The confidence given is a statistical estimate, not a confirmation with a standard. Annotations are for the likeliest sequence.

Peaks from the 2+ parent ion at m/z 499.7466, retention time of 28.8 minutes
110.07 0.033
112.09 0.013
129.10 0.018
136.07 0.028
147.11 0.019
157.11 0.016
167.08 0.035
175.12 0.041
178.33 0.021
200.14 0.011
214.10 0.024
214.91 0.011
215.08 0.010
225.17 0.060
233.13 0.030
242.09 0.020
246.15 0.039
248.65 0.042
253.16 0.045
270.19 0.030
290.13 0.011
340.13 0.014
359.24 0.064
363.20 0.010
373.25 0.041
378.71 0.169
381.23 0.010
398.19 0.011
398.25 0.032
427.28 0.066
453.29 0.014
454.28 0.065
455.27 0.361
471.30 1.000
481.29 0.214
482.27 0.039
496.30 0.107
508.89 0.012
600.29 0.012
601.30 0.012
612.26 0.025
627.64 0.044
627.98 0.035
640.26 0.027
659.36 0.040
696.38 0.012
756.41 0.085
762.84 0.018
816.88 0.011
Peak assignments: 110.07 (Imm-H) | 112.09 (Imm-R-NH3) | 136.07 (Imm-Y) | 157.11 (y1-H2O) | 175.12 (y1) | 215.08 (a2) | 246.15 (y2) | 248.65 (y4++) | 340.13 (b3) | 359.24 (y3) | 378.71 (y6++) | 496.30 (y4) | 612.26 (a5) | 640.26 (b5) | 659.36 (y5) | 756.41 (y6)
Top hit: (pyro)-QMPYHIAR (99%)
Theoretical neutral mass: 997.4804 Da; Error: -1.7 ppm; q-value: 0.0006

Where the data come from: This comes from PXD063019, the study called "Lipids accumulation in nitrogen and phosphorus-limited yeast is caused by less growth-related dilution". The study's record names Yarrowia lipolytica and Rhodotorula toruloides. The sample: strain: IFO0880; material: cells; method: label-free data-dependent acquisition, Orbitrap Fusion Lumos. Cleavage enzyme: trypsin. Fragmentation: HCD.